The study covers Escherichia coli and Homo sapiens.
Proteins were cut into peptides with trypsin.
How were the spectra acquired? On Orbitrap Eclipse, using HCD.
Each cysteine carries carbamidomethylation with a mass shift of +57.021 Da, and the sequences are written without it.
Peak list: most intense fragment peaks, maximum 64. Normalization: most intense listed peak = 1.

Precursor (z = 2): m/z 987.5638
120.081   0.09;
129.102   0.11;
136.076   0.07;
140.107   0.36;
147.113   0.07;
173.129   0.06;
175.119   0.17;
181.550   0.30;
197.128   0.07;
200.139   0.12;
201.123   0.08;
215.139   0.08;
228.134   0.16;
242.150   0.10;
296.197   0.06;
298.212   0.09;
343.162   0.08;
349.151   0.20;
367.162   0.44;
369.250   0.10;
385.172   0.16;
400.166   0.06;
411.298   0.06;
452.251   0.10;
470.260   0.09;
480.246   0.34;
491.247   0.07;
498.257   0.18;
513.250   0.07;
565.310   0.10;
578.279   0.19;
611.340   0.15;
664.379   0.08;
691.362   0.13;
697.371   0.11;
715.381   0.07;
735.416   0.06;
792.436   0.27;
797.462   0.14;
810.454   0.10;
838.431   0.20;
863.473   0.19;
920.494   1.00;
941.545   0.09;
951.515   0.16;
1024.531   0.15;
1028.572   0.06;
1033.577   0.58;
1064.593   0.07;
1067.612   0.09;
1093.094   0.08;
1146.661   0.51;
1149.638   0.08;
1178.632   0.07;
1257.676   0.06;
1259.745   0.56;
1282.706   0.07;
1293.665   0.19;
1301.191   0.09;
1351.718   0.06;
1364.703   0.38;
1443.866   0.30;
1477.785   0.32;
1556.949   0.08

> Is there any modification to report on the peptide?
Yes, it is modified: propionylation on K7.

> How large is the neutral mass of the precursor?
It comes to 1973.113 Da, via (m/z − 1.00728) × 2.

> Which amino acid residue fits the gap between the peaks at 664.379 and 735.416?
The residue matching the gap of 71.037 is alanine (A), residue mass 71.037.

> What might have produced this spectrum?
GMGTALK[+56.0262]LLLGAGAVAYGVR - 0.90

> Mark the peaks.
- y10+, 920.494
- y11+, 1033.577
- y13+, 1259.745
- y12+, 1146.661
- y14+, 1443.866
- y8+, 792.436
- y9+, 863.473
- y1+, 175.119
- int(GAV), 228.134
- b7-H2O+, 697.371
- y5+, 565.310
- int(LGA), 242.150
- b8-H2O+, 810.454
- int(ALK[+56.0262]), 369.250
- int(LK[+56.0262]), 298.212
- b9+, 941.545
- y15+, 1556.949
- y6+, 664.379
- imm Y, 136.076
- b7+, 715.381
- b6-H2O+, 513.250
- b5-H2O+, 400.166
- int(LK[+56.0262]L), 411.298
- y7+, 735.416

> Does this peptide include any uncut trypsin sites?
Zero missed sites.

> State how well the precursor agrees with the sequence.
m/z calculated: 987.5639. Resulting error: -0.1 ppm.

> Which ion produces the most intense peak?
Ion y10+ is the peak at m/z 920.494: the last 10 residues (GAGAVAYGVR), charge 1+.

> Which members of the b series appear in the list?
b7 and b9.